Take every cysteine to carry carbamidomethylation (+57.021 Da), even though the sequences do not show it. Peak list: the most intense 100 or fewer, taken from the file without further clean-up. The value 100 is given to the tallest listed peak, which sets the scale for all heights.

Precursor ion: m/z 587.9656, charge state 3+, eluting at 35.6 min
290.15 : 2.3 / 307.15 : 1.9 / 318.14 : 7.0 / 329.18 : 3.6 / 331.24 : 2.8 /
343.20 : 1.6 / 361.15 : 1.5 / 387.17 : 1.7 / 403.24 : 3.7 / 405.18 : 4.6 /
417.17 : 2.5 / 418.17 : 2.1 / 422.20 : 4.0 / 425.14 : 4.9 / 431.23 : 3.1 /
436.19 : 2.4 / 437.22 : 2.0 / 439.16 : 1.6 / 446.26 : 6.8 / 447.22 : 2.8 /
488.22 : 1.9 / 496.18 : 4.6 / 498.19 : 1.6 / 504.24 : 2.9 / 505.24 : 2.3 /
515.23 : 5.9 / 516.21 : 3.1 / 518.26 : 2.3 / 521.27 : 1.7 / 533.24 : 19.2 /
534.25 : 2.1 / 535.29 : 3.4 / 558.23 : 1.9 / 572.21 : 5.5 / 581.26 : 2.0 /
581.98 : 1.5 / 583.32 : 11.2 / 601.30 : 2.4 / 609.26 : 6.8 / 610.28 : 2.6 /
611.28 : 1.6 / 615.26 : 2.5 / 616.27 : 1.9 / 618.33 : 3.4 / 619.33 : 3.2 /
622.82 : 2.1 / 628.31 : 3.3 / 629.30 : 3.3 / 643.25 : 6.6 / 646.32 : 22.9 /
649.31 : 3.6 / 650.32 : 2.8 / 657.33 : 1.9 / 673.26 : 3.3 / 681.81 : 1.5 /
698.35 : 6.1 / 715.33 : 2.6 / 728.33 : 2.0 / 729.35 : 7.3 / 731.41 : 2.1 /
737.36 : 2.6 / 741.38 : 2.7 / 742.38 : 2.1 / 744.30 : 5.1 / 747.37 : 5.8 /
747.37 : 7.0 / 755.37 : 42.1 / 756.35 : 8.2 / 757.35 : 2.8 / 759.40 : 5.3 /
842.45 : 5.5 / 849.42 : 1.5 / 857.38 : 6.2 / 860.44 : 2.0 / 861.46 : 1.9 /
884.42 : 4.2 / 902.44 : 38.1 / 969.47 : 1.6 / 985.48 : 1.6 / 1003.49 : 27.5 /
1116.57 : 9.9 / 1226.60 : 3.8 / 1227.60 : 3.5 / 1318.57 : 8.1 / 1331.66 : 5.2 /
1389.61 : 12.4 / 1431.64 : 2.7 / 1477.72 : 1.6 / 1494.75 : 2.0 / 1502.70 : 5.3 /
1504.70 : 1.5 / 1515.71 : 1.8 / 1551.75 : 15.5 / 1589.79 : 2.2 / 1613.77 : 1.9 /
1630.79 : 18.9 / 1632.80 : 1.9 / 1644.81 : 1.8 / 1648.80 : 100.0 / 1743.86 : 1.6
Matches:
1) LPGYSQLTFGDHDAIK	very high
Mods: none | Elemental formula: C80H120N20O25 | Calculated monoisotopic mass: 1760.8733 Da | Precursor error: +0.9 ppm | Share of listed intensity explained: 66% | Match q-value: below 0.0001 | Protein: Acetylornithine aminotransferase 2 (argD2, Q9A652) | Residues: 162-177 | Measured neutral mass: 1760.875 Da
Peak annotations: y3 = 331.24; y4 = 446.26; y5 = 583.32; y6 = 698.35; y7 = 755.37; y8 = 902.44; y9 = 1003.49; y10 = 1116.57; y11(2+) = 622.82; y12 = 1331.66; y14 = 1551.75; y15 = 1648.80; b4 = 431.23; b5 = 518.26; b6 = 646.32; b7 = 759.40; b8 = 860.44; b14 = 1502.70; y7-H2O = 737.36; y8-H2O = 884.42; y9-H2O = 985.48; y12-H2O(2+) = 657.33; y15-H2O = 1630.79; b6-H2O = 628.31; b8-H2O = 842.45; a4 = 403.24; a6 = 618.33; a7 = 731.41; internal PGY = 318.14; internal SQL = 329.18; internal QLT = 343.20; internal PGYS = 405.18; internal GDHD = 425.14; internal GYSQ = 436.19; internal HDAI = 437.22; internal DHDA = 439.16; internal PGYSQ = 533.24

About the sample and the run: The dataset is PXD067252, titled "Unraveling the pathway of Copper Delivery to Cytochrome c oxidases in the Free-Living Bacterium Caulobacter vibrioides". Species of origin: Caulobacter vibrioides NA1000. Experimental condition: strain: NA1000; material: whole cells. Peptides were produced with trypsin as the protease. Acquisition instrument: timsTOF Pro.